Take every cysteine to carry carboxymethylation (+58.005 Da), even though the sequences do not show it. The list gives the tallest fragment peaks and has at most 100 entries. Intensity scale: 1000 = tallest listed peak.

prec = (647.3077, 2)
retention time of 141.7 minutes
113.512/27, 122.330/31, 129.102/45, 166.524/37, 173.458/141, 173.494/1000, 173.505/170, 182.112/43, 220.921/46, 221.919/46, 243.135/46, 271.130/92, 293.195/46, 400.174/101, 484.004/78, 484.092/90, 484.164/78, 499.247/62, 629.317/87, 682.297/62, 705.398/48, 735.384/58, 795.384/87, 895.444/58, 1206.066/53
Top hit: [+27.9949]-ELEVLLM[+15.9949]CNK
Posterior probability: 40%
Annotation: 129.10 = y1-H2O, 243.14 = a2, 271.13 = b2, 400.17 = b3, 499.25 = b4, 682.30 = y5, 795.38 = y6

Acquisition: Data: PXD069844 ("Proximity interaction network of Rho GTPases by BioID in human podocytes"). The analysed material came from Homo sapiens. The proteins underwent trypsin digestion. Spectra were acquired on Orbitrap Fusion.